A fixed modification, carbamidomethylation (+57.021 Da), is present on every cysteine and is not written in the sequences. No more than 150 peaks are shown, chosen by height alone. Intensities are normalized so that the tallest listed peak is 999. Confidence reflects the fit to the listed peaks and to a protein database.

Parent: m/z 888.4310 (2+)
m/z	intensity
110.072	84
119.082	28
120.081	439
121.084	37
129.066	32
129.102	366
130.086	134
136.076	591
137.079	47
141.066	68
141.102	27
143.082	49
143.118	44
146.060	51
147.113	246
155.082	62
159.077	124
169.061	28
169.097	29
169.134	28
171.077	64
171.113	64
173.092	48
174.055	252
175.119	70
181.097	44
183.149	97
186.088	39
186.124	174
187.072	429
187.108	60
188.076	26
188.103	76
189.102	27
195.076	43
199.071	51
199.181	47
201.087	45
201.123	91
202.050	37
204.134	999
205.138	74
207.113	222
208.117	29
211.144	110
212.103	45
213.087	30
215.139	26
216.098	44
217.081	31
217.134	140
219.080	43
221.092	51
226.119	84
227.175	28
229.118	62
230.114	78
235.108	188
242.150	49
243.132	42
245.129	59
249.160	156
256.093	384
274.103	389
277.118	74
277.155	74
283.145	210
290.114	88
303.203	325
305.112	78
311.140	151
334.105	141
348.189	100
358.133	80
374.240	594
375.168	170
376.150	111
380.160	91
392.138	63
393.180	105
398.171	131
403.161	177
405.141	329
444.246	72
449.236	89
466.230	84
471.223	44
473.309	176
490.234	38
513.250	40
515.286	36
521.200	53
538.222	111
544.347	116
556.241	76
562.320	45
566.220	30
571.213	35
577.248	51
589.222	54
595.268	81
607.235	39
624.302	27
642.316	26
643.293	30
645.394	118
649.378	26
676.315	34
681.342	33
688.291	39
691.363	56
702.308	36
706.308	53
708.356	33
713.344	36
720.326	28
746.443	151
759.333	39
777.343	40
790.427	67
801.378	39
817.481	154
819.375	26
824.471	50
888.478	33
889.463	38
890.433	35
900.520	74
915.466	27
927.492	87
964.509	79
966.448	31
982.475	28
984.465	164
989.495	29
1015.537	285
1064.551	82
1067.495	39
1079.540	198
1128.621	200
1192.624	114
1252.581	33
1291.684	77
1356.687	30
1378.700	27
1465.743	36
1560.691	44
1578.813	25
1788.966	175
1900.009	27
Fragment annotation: Imm-F (120.081), Imm-F isotope (121.084), y1-H2O+ (129.102), y1-NH3+ (130.086), Imm-Y (136.076), Imm-Y isotope (137.079), int(AV-CO) (143.118), y1+ (147.113), int(AT-H2O) (155.082), a2+ (159.077), b2-H2O+ (169.061), int(AV) (171.113), int(AT) (173.092), y2-H2O+ (186.124), b2+ (187.072), y2-NH3+ (187.108), b2+ isotope (188.076), int(ES-H2O) (199.071), int(LD-CO) (201.123), y2+ (204.134), y2+ isotope (205.138), int(SF-CO) (207.113), int(SF-CO) isotope (208.117), int(ES) (217.081), int(M(ox)A) (219.080), int(LD) (229.118), int(SF) (235.108), int(AVA) (242.150), int(YL-CO) (249.160), b3-H2O+ (256.093), b3+ (274.103), int(YL) (277.155), int(FY-CO) (283.145), y3+ (303.203), int(FY) (311.140), int(DM(ox)A) (334.105), y4+ (374.240), int(SFY-H2O) (380.160), int(SFY) (398.171), b4-H2O+ (403.161), y5+ (473.309), y6+ (544.347), b5-H2O+ (566.220), y7+ (645.394), y8+ (746.443), y9+ (817.481), y10-CH4SO+ (900.520), y10+ (964.509), y11-CH4SO+ (1015.537), y11+ (1079.540), y12-CH4SO+ (1128.621), y12+ (1192.624), y13-CH4SO+ (1291.684)
Proposed peptides:
#1 GESFYLDM(ox)ATTAVAVGK (99%)
Share of listed intensity explained: 62%
Bond coverage: 14 of 16
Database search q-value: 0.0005
Neutral mass: 1774.847 Da
Stretches of unproven order: G1-E2, F4-Y5

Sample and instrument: Organisms in this study: Spodoptera frugiperda and Trichoplusia ni. Sample conditions: strain: Sf21; material: cells; extract: tryptic peptides, high pH reversed-phase prefractionated; method: MaxQuant Andromeda peak list, HCD FTMS. The digesting enzyme was trypsin. Charge deconvolution was applied to those fragments whose charge was readable.